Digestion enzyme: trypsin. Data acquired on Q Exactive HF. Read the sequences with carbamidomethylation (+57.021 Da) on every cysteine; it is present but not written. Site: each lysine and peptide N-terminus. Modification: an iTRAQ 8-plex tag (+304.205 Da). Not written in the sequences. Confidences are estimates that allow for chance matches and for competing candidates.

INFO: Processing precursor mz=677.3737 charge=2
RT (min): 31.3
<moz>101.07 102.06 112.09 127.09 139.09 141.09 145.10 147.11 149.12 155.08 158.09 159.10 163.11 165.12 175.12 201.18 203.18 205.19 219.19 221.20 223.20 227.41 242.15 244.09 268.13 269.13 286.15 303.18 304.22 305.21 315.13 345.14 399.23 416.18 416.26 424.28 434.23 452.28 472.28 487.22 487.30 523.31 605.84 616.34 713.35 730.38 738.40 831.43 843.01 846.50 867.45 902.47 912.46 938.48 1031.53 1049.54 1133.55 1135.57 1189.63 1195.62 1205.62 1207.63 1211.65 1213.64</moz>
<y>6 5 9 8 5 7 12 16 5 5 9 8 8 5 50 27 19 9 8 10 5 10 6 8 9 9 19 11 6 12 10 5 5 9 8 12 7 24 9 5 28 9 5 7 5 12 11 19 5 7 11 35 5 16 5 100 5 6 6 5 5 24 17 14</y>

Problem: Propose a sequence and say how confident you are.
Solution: FATNEAIQR - secure, 99%

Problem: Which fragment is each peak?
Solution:
immonium Q	101.07
immonium E	102.06
immonium R-NH3	112.09
y1-NH3	158.09
y1	175.12
y2-NH3	286.15
y2	303.18
cleaved tag	305.21
internal TNE	345.14
y3-NH3	399.23
y3	416.26
a1	424.28
b1	452.28
y4	487.30
b2	523.31
y5	616.34
y6-NH3	713.35
y6	730.38
b4	738.40
y7	831.43
b5	867.45
y8	902.47
b6	938.48

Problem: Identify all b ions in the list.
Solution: b1, b2, b4, b5 and b6.

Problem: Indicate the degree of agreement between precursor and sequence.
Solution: The m/z should be 677.3750 in theory, so the error is -2.0 ppm.

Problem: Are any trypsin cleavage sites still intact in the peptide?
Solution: No, none.

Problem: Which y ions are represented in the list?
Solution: y1, y2, y3, y4, y5, y6, y7 and y8.